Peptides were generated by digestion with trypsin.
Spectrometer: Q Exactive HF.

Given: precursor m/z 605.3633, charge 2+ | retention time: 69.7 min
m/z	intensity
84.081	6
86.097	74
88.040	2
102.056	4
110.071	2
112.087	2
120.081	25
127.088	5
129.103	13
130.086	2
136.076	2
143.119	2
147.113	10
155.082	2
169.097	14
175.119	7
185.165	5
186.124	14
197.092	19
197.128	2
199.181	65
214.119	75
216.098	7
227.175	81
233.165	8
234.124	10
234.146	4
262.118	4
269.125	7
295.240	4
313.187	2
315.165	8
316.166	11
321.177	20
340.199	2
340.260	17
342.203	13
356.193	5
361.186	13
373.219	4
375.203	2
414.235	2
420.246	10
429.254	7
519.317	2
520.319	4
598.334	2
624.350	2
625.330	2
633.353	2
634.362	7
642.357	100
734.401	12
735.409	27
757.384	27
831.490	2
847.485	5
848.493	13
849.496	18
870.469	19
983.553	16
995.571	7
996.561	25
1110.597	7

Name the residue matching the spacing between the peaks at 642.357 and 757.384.
They sit 115.027 apart, and that matches aspartate (D) (residue mass 115.027).

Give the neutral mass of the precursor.
1208.712 Da, where the mass equals 2 times (m/z − 1.00728).

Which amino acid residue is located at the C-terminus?
Residue: arginine (R).

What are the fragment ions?
642.357 -> y6 | 227.175 -> b2 | 86.097 -> immonium L/I | 199.181 -> a2 | 757.384 -> y7 | 870.469 -> y8 | 340.260 -> b3 | 983.553 -> y9 | 169.097 -> AP internal | 342.203 -> LLD internal | 175.119 -> y1 | 356.193 -> y3-NH3 | 373.219 -> y3 | 88.040 -> immonium D | 624.350 -> y6-H2O | 112.087 -> immonium R-NH3 | 625.330 -> y6-NH3

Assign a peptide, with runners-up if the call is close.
{"LLLLDPTAPTR": "99%"}

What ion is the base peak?
The peak at m/z 642.357 belongs to y6, i.e. the last 6 residues (PTAPTR), charge 1+.

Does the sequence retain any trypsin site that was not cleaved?
No.